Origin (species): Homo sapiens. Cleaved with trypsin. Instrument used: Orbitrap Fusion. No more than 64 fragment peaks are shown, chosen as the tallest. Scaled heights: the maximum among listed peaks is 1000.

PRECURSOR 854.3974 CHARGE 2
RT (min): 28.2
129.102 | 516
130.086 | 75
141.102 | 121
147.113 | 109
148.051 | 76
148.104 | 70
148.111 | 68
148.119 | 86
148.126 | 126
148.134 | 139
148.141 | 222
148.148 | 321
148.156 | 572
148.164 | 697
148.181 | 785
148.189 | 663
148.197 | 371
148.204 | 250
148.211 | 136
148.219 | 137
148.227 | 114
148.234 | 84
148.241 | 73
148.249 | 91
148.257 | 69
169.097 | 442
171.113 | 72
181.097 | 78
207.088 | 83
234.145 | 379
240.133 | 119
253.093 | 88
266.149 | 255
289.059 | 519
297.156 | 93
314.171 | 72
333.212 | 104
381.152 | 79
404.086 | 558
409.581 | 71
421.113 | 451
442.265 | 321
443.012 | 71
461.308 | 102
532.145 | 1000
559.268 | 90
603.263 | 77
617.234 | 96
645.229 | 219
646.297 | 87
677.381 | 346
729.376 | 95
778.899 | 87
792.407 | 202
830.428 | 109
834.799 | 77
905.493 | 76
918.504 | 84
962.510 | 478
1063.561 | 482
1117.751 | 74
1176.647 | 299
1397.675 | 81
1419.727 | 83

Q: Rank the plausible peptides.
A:
* C[+47.9847]HDQLTGLDSEKVSK, 90%

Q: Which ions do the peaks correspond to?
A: y1-H2O 129.102, y1-NH3 130.086, y1 147.113, y2 234.145, b2 289.059, y3 333.212, int(HDQ) 381.152, b3 404.086, y4 461.308, b4 532.145, a5 617.234, b5 645.229, y6 677.381, y14++ 778.899, y7 792.407, y8 905.493, y9 962.510, y10 1063.561, y11 1176.647, y13 1419.727

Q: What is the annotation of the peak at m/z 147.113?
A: The peak at m/z 147.113 is y1: the last residue (K), charge 1+.